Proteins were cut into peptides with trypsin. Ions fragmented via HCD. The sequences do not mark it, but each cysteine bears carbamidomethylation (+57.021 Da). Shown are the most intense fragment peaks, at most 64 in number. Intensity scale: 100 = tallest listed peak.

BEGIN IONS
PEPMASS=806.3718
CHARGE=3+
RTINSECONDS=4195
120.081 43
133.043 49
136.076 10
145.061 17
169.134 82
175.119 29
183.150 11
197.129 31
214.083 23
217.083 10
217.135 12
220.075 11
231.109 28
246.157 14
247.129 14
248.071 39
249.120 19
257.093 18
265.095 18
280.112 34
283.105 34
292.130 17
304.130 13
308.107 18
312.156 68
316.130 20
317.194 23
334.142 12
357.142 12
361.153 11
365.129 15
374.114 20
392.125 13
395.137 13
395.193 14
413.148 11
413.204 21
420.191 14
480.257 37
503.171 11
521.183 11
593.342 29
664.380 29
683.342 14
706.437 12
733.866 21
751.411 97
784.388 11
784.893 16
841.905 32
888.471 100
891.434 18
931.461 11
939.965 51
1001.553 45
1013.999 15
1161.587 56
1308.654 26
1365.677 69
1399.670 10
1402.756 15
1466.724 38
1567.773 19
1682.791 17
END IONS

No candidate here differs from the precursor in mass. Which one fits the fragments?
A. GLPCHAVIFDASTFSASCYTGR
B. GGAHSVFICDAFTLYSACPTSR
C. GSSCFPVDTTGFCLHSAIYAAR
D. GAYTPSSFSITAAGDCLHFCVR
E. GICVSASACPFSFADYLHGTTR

GSSCFPVDTTGFCLHSAIYAAR, choice C.

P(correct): 0.99
Explained peaks: [(120.081, "F immonium"), (133.043, "C(cam) immonium"), (136.076, "Y immonium"), (145.061, "b2"), (169.134, "internal PV-28"), (175.119, "y1"), (197.129, "internal PV"), (214.083, "b3-18"), (217.083, "internal DT"), (220.075, "internal SC-28"), (246.157, "y2"), (248.071, "internal SC"), (280.112, "internal CF-28"), (308.107, "internal CF"), (312.156, "internal PVD"), (317.194, "y3"), (365.129, "internal GFC"), (374.114, "b4-18"), (392.125, "b4"), (395.137, "internal SCF"), (413.204, "internal PVDT"), (480.257, "y4"), (521.183, "b5-18"), (593.342, "y5"), (664.380, "y6"), (683.342, "y12(2+)"), (733.866, "y13(2+)"), (751.411, "y7"), (784.388, "y14(2+)"), (784.893, "y14(2+)+i"), (841.905, "y15(2+)"), (888.471, "y8"), (891.434, "y16(2+)"), (939.965, "y17(2+)"), (1001.553, "y9"), (1161.587, "y10"), (1308.654, "y11"), (1365.677, "y12"), (1466.724, "y13"), (1567.773, "y14"), (1682.791, "y15")]